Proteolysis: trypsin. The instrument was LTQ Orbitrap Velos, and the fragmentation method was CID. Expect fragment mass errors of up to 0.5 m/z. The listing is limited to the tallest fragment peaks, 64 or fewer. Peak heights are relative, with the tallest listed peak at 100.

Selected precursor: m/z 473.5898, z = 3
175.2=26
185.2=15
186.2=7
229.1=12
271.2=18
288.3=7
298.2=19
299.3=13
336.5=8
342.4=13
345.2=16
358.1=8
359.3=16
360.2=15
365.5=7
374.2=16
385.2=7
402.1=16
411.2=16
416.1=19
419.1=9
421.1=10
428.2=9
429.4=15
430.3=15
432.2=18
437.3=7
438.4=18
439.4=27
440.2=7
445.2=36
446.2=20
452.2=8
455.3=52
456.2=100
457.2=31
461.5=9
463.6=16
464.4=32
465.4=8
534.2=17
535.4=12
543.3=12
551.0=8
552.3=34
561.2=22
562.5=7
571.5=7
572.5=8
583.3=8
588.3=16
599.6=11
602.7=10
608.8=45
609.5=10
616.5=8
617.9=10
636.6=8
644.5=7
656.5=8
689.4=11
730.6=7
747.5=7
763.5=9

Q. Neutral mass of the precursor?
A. Neutral mass: 1417.748 Da; formula: (m/z − 1.00728) × 3.

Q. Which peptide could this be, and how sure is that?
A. LALPSTFTDANLR
Assignment confidence: high

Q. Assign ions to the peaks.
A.
175.2,y1
288.3,y2
402.1,y3
588.3,y5
689.4,y6
345.2,y6(2+)
419.1,y7(2+)
561.2,y10(2+)
617.9,y11(2+)
185.2,b2
298.2,b3
583.3,b6
730.6,b7
271.2,y2-NH3
385.2,y3-NH3
455.3,y4-H2O
644.5,y12-H2O(2+)
464.4,b5-H2O
465.4,b5-H2O 13C

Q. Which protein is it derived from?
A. Lipoprotein (MXAN_0962, Q1DDQ0), residues 463 to 475.